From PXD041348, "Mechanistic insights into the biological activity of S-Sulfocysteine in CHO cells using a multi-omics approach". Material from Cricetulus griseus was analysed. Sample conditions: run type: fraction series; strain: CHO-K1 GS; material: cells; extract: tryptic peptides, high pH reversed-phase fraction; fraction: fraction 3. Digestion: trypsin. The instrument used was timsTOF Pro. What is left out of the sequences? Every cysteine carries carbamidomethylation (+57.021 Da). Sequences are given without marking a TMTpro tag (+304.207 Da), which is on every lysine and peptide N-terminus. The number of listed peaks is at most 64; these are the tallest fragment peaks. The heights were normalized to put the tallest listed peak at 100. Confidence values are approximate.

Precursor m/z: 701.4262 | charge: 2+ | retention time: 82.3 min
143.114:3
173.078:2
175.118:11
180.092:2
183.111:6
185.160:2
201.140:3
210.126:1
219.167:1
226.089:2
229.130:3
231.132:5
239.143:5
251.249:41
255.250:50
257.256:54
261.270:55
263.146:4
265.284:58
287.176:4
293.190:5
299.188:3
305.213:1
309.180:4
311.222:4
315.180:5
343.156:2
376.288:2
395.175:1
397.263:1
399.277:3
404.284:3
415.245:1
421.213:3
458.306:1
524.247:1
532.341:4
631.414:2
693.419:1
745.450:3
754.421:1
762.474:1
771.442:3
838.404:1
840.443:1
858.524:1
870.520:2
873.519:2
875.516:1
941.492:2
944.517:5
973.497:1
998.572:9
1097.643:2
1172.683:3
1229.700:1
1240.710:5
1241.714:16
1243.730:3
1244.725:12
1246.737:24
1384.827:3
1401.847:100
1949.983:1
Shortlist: {"VQVNQAAVLR": 0.90}
Molecular formula: C55[13C]7H109N17[15N]2O17
Calculated mass: 1400.8424 Da
Precursor error: -3.3 ppm
Explained intensity: 26%
Backbone bonds with an ion: 7 of 9
Observed mass: 1400.838 Da
Explained peaks:
1401.847 precursor
175.118 y1
998.572 y9
532.341 b2
404.284 b1
745.450 b4
771.442 y7
631.414 b3
870.520 y8
376.288 a1
1097.643 b8-NH3
873.519 b5
754.421 y7-NH3
458.306 y4
305.213 cleaved tag